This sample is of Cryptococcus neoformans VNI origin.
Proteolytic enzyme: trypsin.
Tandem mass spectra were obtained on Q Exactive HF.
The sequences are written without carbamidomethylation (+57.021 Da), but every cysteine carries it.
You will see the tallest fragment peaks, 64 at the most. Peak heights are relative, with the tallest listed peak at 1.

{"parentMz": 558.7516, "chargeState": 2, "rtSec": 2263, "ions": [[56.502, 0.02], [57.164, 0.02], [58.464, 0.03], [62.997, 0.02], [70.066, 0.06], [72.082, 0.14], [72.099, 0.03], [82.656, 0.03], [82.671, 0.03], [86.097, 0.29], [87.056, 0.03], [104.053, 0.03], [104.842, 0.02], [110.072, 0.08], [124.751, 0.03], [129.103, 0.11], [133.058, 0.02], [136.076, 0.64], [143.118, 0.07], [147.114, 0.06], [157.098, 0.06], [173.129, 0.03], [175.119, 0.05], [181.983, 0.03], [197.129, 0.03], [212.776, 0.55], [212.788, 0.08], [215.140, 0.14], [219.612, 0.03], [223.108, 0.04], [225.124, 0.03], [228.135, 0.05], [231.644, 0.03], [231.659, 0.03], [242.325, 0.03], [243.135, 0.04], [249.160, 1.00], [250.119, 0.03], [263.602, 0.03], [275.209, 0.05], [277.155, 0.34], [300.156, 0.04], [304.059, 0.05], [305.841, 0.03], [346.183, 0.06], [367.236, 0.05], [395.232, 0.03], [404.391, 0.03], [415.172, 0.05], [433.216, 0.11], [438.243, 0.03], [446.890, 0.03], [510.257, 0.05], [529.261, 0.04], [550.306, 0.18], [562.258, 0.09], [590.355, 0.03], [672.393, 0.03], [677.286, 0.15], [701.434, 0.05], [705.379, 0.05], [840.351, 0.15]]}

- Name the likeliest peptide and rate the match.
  {"YLYDESGNR": "99%"}

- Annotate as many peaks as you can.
  immonium L/I 86.097 | immonium N 87.056 | immonium Y 136.076 | y1 175.119 | a2 249.160 | b2 277.155 | y3 346.183 | y4 433.216 | y5 562.258 | y6 677.286 | y7 840.351